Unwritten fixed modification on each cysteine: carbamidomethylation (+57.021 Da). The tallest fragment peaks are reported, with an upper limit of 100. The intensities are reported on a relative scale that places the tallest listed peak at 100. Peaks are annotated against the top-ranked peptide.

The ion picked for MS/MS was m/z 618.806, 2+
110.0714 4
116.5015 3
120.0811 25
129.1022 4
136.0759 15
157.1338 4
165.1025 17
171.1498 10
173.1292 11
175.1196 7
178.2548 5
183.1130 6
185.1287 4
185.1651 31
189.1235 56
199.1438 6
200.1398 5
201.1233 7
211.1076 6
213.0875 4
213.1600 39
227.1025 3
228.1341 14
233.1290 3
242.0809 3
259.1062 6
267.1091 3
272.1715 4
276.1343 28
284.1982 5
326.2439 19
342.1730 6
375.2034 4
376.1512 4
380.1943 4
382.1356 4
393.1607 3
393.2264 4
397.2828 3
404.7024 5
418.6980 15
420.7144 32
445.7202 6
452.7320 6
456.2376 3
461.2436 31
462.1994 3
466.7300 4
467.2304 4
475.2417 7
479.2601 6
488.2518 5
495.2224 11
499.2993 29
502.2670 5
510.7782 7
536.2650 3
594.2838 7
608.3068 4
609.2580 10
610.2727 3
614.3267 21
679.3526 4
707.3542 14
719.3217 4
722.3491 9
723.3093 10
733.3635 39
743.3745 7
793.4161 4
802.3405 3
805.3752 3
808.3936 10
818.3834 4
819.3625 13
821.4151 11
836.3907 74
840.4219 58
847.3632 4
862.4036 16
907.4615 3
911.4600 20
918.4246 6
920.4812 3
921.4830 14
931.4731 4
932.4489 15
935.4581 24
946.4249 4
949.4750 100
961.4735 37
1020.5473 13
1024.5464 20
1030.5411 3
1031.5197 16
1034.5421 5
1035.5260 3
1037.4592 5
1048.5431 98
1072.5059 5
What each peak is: 175.1196 -> y1, 393.2264 -> y3, 733.3635 -> y6, 862.4036 -> y7, 961.4735 -> y8, 276.1343 -> b2, 375.2034 -> b3, 1072.5059 -> y9-NH3, 536.2650 -> y9-H2O++, 259.1062 -> b2-NH3, 120.0811 -> Imm-F
Ranked matches:
* FQVEPNEFAR, probability 0.90
Calculated mass: 1235.5935 Da; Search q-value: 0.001

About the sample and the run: Sample origin: Moorella thermoacetica ATCC 39073. Protease: trypsin. Recorded with HCD fragmentation (instrument: Orbitrap Fusion Lumos).